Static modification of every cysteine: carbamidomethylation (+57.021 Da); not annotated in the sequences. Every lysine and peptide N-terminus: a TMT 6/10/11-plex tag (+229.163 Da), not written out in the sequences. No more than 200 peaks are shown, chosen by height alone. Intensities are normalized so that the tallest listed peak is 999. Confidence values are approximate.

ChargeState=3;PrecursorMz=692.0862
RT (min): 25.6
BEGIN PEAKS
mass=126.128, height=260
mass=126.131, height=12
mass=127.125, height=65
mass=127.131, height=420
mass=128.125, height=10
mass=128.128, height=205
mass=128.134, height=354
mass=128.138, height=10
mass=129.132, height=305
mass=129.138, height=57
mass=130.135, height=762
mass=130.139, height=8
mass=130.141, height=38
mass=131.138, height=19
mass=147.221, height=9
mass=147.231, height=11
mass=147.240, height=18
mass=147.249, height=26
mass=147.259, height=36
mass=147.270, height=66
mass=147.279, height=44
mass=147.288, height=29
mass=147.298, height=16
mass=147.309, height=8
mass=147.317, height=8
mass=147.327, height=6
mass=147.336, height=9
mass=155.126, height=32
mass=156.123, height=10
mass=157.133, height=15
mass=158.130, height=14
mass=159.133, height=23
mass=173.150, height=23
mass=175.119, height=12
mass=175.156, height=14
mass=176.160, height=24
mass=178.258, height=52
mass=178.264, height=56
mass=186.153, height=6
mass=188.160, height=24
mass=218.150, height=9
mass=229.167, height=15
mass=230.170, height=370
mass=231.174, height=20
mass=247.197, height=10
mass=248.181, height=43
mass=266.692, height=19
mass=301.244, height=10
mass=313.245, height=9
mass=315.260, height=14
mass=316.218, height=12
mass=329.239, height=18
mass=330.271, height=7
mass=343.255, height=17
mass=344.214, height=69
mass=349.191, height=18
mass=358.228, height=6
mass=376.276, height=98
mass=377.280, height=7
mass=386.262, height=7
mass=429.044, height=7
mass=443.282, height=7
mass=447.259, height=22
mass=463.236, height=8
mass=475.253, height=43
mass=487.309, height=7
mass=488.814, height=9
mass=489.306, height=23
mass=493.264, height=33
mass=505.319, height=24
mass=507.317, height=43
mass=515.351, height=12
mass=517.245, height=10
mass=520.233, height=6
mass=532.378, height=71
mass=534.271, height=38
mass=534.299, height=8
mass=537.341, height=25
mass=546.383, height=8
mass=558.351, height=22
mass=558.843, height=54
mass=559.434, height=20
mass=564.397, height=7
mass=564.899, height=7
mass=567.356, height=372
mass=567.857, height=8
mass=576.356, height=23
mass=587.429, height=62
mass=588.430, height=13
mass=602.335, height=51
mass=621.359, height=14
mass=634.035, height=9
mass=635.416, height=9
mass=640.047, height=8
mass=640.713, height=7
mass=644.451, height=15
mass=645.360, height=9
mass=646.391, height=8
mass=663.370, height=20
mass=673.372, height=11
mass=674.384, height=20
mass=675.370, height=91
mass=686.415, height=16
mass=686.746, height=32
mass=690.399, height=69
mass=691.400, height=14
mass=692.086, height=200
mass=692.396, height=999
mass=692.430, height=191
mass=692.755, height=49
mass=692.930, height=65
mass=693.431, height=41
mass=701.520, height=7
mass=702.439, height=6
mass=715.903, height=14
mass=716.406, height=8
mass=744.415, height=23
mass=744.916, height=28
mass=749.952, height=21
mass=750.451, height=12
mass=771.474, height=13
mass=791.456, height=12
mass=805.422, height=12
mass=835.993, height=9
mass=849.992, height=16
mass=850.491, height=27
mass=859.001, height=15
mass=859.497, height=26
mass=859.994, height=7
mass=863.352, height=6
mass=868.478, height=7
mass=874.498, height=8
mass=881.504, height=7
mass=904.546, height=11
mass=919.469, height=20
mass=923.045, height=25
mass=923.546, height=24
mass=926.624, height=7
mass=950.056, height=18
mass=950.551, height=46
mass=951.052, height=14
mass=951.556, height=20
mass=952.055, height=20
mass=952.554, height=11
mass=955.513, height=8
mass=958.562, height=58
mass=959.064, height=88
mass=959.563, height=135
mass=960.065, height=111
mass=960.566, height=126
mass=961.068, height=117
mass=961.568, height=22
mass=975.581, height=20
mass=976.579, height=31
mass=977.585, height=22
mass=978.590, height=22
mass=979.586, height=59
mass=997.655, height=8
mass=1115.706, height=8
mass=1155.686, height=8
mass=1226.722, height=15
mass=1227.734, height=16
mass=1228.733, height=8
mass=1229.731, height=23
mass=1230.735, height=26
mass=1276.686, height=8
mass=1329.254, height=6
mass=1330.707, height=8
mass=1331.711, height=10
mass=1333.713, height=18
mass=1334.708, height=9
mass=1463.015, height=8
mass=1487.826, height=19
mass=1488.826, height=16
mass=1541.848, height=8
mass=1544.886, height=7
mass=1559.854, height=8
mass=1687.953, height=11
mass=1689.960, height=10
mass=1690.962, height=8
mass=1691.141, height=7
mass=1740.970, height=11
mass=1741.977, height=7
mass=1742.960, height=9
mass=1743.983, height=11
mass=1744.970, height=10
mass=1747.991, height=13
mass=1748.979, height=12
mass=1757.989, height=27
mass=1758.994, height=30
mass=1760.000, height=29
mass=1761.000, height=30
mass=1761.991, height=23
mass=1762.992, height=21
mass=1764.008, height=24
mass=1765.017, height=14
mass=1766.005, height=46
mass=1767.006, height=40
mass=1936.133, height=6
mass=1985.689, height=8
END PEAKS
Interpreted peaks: 126.13 (reporter ion); 126.13 (reporter ion); 127.13 (reporter ion); 127.13 (reporter ion); 128.13 (reporter ion); 128.13 (reporter ion); 128.13 (reporter ion); 128.14 (reporter ion); 129.13 (reporter ion); 129.14 (reporter ion); 130.14 (reporter ion); 130.14 (reporter ion); 130.14 (reporter ion); 131.14 (reporter ion); 230.17 (tag ion); 231.17 (tag ion isotope); 376.28 (y1); 377.28 (y1 isotope); 487.31 (y2-H2O); 505.32 (y2); 558.35 (y3-H2O); 559.43 (a1); 576.36 (y3); 587.43 (b1); 588.43 (b1 isotope); 635.42 (b6++); 644.45 (b2); 673.37 (y4-NH3); 686.42 (precursor-NH3+++); 686.75 (precursor-NH3+++ isotope); 690.40 (y4); 691.40 (y4 isotope); 692.09 (precursor+++); 715.90 (y9++); 716.41 (y9++ isotope); 744.42 (y10++); 744.92 (y10++ isotope); 749.95 (b8++); 750.45 (b8++ isotope); 805.42 (y5); 849.99 (b10++); 850.49 (b10++ isotope); 919.47 (y6); 1487.83 (y10); 1488.83 (y10 isotope)
Ranking: {"KGPGKNDNAEK": "probable"}
Monoisotopic mass: 2073.2354 Da; Precursor mass error: +0.7 ppm; Measured neutral mass: 2073.237 Da; Order taken from the database: P3-K5

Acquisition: The sample was obtained from Cricetulus griseus. The digest was prepared with trypsin. Acquisition: HCD on Orbitrap Fusion Lumos.